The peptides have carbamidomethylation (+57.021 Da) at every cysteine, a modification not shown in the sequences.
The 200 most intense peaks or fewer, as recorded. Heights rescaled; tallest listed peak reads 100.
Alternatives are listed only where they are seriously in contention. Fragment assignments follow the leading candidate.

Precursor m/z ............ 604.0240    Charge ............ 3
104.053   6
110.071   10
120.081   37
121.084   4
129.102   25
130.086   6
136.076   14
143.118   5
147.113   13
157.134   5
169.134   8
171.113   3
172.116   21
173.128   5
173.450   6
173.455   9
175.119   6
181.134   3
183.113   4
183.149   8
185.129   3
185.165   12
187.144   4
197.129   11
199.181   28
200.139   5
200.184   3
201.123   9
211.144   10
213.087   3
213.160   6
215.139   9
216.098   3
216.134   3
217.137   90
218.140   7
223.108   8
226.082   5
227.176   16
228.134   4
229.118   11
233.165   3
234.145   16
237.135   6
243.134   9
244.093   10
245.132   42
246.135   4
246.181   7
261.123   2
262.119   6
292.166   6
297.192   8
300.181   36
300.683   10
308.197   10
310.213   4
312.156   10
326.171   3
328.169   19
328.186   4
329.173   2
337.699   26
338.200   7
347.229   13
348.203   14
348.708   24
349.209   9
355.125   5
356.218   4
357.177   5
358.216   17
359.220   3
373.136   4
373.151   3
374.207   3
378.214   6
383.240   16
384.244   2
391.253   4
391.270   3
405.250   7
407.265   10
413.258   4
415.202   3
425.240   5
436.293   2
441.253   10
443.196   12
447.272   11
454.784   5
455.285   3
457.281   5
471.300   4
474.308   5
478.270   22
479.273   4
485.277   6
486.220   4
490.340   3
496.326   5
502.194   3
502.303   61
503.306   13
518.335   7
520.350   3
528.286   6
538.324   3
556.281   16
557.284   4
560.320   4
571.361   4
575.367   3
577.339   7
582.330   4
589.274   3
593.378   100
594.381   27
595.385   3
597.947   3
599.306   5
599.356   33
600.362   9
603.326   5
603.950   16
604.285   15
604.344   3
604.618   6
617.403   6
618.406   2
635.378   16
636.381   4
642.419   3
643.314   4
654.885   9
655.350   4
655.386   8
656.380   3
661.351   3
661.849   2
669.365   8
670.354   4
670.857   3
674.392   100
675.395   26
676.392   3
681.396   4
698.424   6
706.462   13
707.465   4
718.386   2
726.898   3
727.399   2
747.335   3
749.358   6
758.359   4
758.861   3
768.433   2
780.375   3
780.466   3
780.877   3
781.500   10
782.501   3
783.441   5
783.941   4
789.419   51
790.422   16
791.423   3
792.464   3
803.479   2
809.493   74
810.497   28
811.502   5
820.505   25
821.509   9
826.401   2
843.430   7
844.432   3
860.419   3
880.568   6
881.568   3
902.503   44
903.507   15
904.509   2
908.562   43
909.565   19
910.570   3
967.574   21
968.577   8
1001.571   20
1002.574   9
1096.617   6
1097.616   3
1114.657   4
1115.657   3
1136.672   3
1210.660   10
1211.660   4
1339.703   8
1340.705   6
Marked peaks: 147.113 = y1; 234.145 = y2; 347.229 = y3; 478.270 = y4; 577.339 = y5; 674.392 = y6; 337.699 = y6(2+); 789.419 = y7; 902.503 = y8; 1001.571 = y9; 1114.657 = y10; 654.885 = y12(2+); 292.166 = b2; 502.303 = b4; 599.356 = b5; 300.181 = b5(2+); 348.708 = b6(2+); 809.493 = b7; 405.250 = b7(2+); 908.562 = b8; 454.784 = b8(2+); 1136.672 = b10; 129.102 = y1-H2O; 130.086 = y1-NH3; 216.134 = y2-H2O; 656.380 = y6-H2O; 485.277 = b4-NH3; 582.330 = b5-NH3; 792.464 = b7-NH3; 474.308 = a4; 571.361 = a5; 781.500 = a7; 880.568 = a8; 169.134 = PV-CO internal; 173.128 = IS-CO internal; 183.113 = IS-H2O internal; 183.149 = PL-CO internal; 185.165 = LV-CO internal; 197.129 = PV internal; 201.123 = IS internal; 211.144 = PL internal; 213.087 = DP internal; 213.160 = LV internal; 229.118 = ID internal; 261.123 = YP internal; 308.197 = PLP internal; 310.213 = PLV internal; 312.156 = DPV internal; 326.171 = IDP internal; 328.169 = PVM internal; 328.186 = VID internal; 374.207 = YPL internal; 407.265 = PPLV internal; 425.240 = VIDP internal; 441.253 = PVMI internal; 443.196 = DPVM internal; 518.335 = PLPPL internal; 520.350 = PPLVI internal; 528.286 = PVMIS internal; 538.324 = PLVID internal; 617.403 = PLPPLV internal; 635.378 = PPLVID internal; 104.053 = M immonium; 136.076 = Y immonium; 300.683 = b5(2+) isotope; 329.173 = PVM internal isotope; 338.200 = y6(2+) isotope; 349.209 = b6(2+) isotope; 455.285 = b8(2+) isotope; 479.273 = y4 isotope; 503.306 = b4 isotope; 600.362 = b5 isotope; 618.406 = PLPPLV internal isotope; 636.381 = PPLVID internal isotope; 655.386 = y12(2+) isotope; 675.395 = y6 isotope; 676.392 = y6 2nd isotope; 782.501 = a7 isotope; 790.422 = y7 isotope; 791.423 = y7 2nd isotope; 810.497 = b7 isotope; 811.502 = b7 2nd isotope; 881.568 = a8 isotope; 903.507 = y8 isotope; 904.509 = y8 2nd isotope; 909.565 = b8 isotope; 910.570 = b8 2nd isotope; 1002.574 = y9 isotope; 1115.657 = y10 isotope
Sequence: KYPLPPLVIDPVMISK (firm)
Modifications: none
Chemical formula: C87H144N18O21S
Calculated monoisotopic mass: 1809.0474 Da
Share of listed intensity explained: 55%
Cleavages seen: 13 of 15
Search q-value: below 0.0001
Organism: Sulfurospirillum multivorans
Measured neutral mass: 1809.050 Da
Order taken from the database: K1-Y2, P3-L4
Probable co-eluting peptide: MLLIENEFNIPLHVK (3+), giving 245.132 = b2; 246.181 = y2; 358.216 = b3; 383.240 = y3; 471.300 = b4; 496.326 = y4; 593.378 = y5; 706.462 = y6; 820.505 = y7; 843.430 = b7; 967.574 = y8; 1096.617 = y9; 1210.660 = y10; 1339.703 = y11

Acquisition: Species in the dataset: Sulfurospirillum multivorans and Sulfurospirillum cavolei NBRC 109482. Recorded for this sample: material: cells; extract: crude extract, short SDS gel cleanup. Enzyme used for proteolysis: trypsin. Fragmentation by HCD; spectra measured on Orbitrap Fusion.